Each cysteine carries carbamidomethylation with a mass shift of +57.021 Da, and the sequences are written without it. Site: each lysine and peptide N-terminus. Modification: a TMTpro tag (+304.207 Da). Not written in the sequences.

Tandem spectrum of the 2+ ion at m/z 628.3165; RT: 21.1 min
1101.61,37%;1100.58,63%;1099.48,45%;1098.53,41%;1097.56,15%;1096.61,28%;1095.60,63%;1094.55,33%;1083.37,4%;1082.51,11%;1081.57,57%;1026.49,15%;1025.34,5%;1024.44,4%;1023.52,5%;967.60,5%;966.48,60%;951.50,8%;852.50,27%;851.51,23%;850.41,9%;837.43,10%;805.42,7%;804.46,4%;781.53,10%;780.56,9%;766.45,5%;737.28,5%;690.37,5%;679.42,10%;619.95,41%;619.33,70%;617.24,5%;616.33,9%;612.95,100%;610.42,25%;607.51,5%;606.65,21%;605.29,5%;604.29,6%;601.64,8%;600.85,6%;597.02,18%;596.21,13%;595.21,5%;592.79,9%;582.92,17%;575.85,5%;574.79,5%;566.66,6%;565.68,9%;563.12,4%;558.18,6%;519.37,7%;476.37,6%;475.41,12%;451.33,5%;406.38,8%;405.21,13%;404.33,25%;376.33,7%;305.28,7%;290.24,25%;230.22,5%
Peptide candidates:
#1 TLCSAEDR, probability 99%
Modified residues: only the fixed ones; Precursor mass error: -1.1 ppm; Bond coverage: 7 of 7; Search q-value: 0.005; Source protein: DENN domain-containing protein 3 (DENND3, A2RUS2); Location: 1172-1179; Neutral mass: 1254.618 Da
What each peak is: y2 at 290.24, b2 at 519.37, precursor-H2O++ at 619.33, b3 at 679.42, y6 at 737.28, b4 at 766.45, b5 at 837.43, y7 at 850.41, b6 at 966.48, b6 13C at 967.60, b7 at 1081.57, b7 13C at 1082.51

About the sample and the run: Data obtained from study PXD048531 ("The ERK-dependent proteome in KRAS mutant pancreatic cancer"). Biological source: Homo sapiens. Recorded for this sample: material: cultured cells; health: pancreatic ductal adenocarcinoma (KRAS mutant); extract: total peptides (global proteome); multiplexed conditions: SCH772984 1 uM vs vehicle (DMSO), 1 h and 24 h; fraction: 8. The peptides come from proteins digested with trypsin. Data were collected with CID fragmentation on Orbitrap Fusion Lumos. MS2 resolution: low (0.5 m/z tolerance).